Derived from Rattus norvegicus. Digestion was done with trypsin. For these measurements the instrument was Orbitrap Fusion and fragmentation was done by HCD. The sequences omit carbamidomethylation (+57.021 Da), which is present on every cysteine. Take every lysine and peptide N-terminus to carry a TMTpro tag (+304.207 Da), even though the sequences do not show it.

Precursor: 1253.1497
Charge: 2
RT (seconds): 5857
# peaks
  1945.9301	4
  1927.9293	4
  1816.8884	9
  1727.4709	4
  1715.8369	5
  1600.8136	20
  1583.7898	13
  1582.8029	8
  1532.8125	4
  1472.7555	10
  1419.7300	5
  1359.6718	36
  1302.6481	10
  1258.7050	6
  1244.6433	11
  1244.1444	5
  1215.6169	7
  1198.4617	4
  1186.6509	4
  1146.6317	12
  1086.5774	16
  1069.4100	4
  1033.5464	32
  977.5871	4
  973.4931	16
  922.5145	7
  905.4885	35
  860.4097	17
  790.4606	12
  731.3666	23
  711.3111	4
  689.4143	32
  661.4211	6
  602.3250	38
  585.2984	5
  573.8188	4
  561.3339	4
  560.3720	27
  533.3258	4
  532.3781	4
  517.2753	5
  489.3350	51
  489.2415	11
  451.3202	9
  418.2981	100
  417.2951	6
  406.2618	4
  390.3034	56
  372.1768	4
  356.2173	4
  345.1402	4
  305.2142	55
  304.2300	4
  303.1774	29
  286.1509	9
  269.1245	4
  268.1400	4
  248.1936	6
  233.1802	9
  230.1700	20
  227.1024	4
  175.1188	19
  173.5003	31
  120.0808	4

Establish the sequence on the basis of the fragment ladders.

Given a precursor m/z of 1253.1497 and a charge of 2+, the neutral mass equals 2504.285 Da.

y series, reading in from the C-terminus, initial value water plus a proton (19.018):
y1 175.1188: +156.1010 = R
y2 303.1774: +128.0586 = Q
y ion 489.2415: +186.0641 = a gap that fits W, or A + D, or E + G (order open)
y ion 602.3250: +113.0835 = L/I
y ion 731.3666: +129.0416 = E
y ion 860.4097: +129.0431 = E
y ion 973.4931: +113.0834 = L/I
y ion 1086.5774: +113.0843 = L/I
y ion 1215.6169: +129.0395 = E
y ion 1302.6481: +87.0312 = S
y ion 1359.6718: +57.0237 = G
y ion 1472.7555: +113.0837 = L/I
y ion 1600.8136: +128.0581 = Q
y ion 1715.8369: +115.0233 = D
y ion 1816.8884: +101.0515 = T
y ion 1945.9301: +129.0417 = E
Remainder from the last y ion to MH+: 559.36 = a gap that fits R + V, after taking off the terminal +304.21 (order open)

b fragments, read from the N-terminus, starting with one proton (1.007):
b1 418.2981: +417.2908 = L/I with the terminal +304.21
b2 489.3350: +71.0369 = A
b3 560.3720: +71.0370 = A
b4 689.4143: +129.0423 = E
b5 790.4606: +101.0463 = T
b6 905.4885: +115.0279 = D
b7 1033.5464: +128.0579 = Q
b8 1146.6317: +113.0853 = L/I
b ion 1419.7300: +273.0983 = a gap that fits C(+57.02) + L/I, or S + W (order open)
b ion 1532.8125: +113.0825 = L/I

So far the sequence reads LAAETDQLGSELLEEL<186.0641>QR, with masses in place of the unread parts. Mass does not tell L from I, so L stands for either.

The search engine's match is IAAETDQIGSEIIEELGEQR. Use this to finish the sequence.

186.0641: GE, 186.064 by calculation
The whole peptide comes to 2504.293 Da, against 2504.285 measured.

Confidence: very high
Annotation: 175.1188 (y1), 303.1774 (y2), 489.2415 (y4), 602.3250 (y5), 731.3666 (y6), 860.4097 (y7), 973.4931 (y8), 1086.5774 (y9), 1215.6169 (y10), 1302.6481 (y11), 1359.6718 (y12), 1472.7555 (y13), 1600.8136 (y14), 1715.8369 (y15), 1816.8884 (y16), 1945.9301 (y17), 418.2981 (b1), 489.3350 (b2), 560.3720 (b3), 689.4143 (b4), 790.4606 (b5), 905.4885 (b6), 1033.5464 (b7), 1146.6317 (b8), 1419.7300 (b11), 1532.8125 (b12), 286.1509 (y2-NH3), 585.2984 (y5-NH3), 1582.8029 (y14-H2O), 1583.7898 (y14-NH3), 1927.9293 (y17-H2O), 390.3034 (a1), 532.3781 (a3), 661.4211 (a4), 1244.1444 (precursor-H2O++), 1244.6433 (precursor-NH3++), 345.1402 (internal TDQ), 356.2173 (internal EII), 372.1768 (internal IEE), 305.2142 (tag ion)